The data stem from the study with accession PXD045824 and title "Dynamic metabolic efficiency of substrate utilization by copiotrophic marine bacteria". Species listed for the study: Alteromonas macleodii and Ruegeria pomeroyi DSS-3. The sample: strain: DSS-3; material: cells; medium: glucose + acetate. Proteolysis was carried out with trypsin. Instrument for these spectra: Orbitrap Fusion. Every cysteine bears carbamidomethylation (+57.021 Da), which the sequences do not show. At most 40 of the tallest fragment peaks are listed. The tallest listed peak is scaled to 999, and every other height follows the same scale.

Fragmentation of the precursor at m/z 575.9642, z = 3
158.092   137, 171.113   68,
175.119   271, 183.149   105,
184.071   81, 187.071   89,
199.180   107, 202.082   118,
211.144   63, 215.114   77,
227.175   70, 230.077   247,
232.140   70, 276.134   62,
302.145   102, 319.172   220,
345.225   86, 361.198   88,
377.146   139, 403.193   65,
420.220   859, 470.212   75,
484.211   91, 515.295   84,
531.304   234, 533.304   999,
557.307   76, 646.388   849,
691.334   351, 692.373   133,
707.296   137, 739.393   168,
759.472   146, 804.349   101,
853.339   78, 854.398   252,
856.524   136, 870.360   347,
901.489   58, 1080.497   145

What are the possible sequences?
NDFSKDYPIILTSGR [99%]

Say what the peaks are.
  533.304 y5
  420.220 y4
  646.388 y6
  870.360 b7
  175.119 y1
  230.077 b2
  319.172 y3
  759.472 y7
  1080.497 b9
  377.146 b3
  158.092 y1-17
  707.296 b6
  856.524 y8
  202.082 a2
  199.180 internal-II-28
  183.149 internal-PI-28
  302.145 y3-17
  484.211 b8^2+
  515.295 y5-18
  853.339 b7-17
  215.114 y2-17
  227.175 internal-II
  232.140 y2
  403.193 y4-17
  211.144 internal-PI